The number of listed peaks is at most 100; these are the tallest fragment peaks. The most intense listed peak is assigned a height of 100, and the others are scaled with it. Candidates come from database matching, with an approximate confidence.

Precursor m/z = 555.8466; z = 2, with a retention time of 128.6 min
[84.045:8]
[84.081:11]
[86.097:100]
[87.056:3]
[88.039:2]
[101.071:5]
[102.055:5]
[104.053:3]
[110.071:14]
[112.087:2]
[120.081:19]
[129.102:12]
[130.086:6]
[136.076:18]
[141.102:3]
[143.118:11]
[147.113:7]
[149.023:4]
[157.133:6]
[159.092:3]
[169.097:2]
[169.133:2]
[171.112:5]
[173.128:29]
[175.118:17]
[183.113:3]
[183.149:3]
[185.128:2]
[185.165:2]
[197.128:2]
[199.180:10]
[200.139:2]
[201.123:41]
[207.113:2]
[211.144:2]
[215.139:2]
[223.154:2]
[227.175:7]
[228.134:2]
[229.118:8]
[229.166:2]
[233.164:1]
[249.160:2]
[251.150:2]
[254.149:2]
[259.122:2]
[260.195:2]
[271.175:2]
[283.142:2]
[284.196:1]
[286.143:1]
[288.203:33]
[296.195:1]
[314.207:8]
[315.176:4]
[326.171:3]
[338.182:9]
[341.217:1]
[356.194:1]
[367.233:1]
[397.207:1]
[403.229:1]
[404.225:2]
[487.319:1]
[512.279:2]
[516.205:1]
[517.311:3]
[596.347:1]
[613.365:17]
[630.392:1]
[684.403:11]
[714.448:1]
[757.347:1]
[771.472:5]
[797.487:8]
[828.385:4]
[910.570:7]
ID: SILLAPIDIR
Probability: 99%
Also possible: none found
Theoretical neutral mass: 1109.6808 Da
Error: -2.0 ppm
Intensity explained: 62%
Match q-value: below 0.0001
Species: Schistosoma mansoni
Measured neutral mass: 1109.679 Da
Annotation: 86.097 (imm L/I), 88.039 (imm D), 112.087 (imm R-17), 141.102 (internal AP-28), 157.133 (internal LA-28), 169.097 (internal AP), 173.128 (a2), 175.118 (y1), 183.113 (b2-18), 183.149 (internal PI-28), 185.128 (internal LA), 199.180 (internal IL-28), 201.123 (b2), 211.144 (internal PI), 227.175 (internal IL), 229.118 (internal ID), 271.175 (y2-17), 288.203 (y2), 296.195 (b3-18), 314.207 (b3), 326.171 (internal PID), 397.207 (internal APID), 403.229 (y3), 613.365 (y5), 684.403 (y6), 797.487 (y7), 910.570 (y8)

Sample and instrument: Biological source: Schistosoma mansoni. Sample details: material: male posterior third (back end); time: adult, 45 days after mouse infection; sex: male. Protease used: trypsin.